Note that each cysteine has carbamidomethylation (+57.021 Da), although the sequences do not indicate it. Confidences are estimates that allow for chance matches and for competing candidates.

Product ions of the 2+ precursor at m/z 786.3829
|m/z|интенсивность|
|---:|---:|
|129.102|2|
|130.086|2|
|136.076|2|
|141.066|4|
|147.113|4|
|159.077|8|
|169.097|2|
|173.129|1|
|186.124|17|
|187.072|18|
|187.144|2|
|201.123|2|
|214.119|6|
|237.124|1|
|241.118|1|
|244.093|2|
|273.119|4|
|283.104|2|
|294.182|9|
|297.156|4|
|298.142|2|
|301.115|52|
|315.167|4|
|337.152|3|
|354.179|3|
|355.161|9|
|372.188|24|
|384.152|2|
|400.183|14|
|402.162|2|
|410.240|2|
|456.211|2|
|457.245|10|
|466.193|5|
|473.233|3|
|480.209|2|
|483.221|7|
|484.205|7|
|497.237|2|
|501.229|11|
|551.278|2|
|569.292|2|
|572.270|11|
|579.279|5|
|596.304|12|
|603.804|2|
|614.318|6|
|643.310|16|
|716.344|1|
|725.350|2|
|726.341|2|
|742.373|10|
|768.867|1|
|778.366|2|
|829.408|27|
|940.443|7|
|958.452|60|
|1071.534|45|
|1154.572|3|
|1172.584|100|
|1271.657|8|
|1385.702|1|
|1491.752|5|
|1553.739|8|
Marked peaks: 147.113 -> y(1) +K, 294.182 -> y(2) +F, 457.245 -> y(3) +Y, 572.270 -> y(4) +D, 643.310 -> y(5) +A, 742.373 -> y(6) +V, 829.408 -> y(7) +S, 958.452 -> y(8) +E, 1071.534 -> y(9) +I, 1172.584 -> y(10) +T, 1271.657 -> y(11) +V, 1385.702 -> y(12) +N, 187.072 -> b(2) +GE, 301.115 -> b(3) +N, 400.183 -> b(4) +V, 501.229 -> b(5) +T, 614.318 -> b(6) +I, 129.102 -> y(1)-H2O, 130.086 -> y(1)-NH3, 940.443 -> y(8)-H2O, 1154.572 -> y(10)-H2O, 283.104 -> b(3)-H2O, 483.221 -> b(5)-H2O, 484.205 -> b(5)-NH3, 596.304 -> b(6)-H2O, 725.350 -> b(7)-H2O, 159.077 -> a(2), 273.119 -> a(3), 372.188 -> a(4), 473.233 -> a(5), 173.129 -> internal VT-CO, 186.124 -> internal NV-CO, 201.123 -> internal VT, 214.119 -> internal NV, 244.093 -> internal EN, 297.156 -> internal NVT-H2O, 315.167 -> internal NVT, 136.076 -> immonium Y
Peptide: GENVTIESVADYFK (almost certain)
Modifications: none
Molecular formula: C70H106N16O25
Calculated monoisotopic mass: 1570.7515 Da
Matched intensity: 88%
Bond coverage: 12 of 13
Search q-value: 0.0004
Protein: RNA-binding protein FUS (FUS, P35637)
Taxon: Homo sapiens
Precursor neutral mass: 1570.751 Da
Cleavage: one end was not made by the enzyme
Residues the ladder does not order: G1-E2

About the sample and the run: The biological material was derived from Homo sapiens. Conditions of this sample: strain: HEK293T; material: cell lysate immunoprecipitate; genotype: overexpression of tagged ZMYND8, ubiquitin and SPOP. Digestion protease: trypsin. Run on LTQ Orbitrap Elite. Fragment m/z values are singly charged equivalents where a charge could be assigned, and as recorded otherwise.